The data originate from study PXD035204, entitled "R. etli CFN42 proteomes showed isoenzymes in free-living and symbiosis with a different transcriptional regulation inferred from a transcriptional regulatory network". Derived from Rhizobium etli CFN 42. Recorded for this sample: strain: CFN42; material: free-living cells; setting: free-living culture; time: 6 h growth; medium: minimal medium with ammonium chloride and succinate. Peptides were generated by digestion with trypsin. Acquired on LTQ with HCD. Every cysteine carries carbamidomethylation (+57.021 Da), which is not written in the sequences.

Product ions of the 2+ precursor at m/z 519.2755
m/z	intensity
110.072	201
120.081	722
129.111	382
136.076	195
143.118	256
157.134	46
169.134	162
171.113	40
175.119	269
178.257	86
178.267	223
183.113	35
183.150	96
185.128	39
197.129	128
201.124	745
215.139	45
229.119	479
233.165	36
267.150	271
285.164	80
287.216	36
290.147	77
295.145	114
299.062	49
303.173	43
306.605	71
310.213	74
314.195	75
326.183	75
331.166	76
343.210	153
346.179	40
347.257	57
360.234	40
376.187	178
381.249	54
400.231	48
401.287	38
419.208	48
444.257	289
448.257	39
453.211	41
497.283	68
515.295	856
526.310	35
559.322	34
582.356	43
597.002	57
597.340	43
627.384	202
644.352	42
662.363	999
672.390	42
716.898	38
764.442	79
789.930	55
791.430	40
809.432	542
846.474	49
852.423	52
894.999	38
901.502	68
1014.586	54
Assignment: DLFFATPAR
Conf.: almost certain
Other contenders: none found
Modifications: none
Calculated mass: 1036.5342 Da
Explained intensity: 60%
Source protein: DNA mismatch repair protein MutL (mutL, Q2KBX7)
Neutral mass: 1036.536 Da
Order not shown by the fragments: D1-L2, P7-A8
Marked peaks:
175.119: y1
343.210: y3
444.257: y4
515.295: y5
662.363: y6
809.432: y7
229.119: b2
376.187: b3
326.183: y3-NH3
497.283: y5-H2O
644.352: y6-H2O
201.124: a2
267.150: int. FF-CO
295.145: int. FF
120.081: imm(F)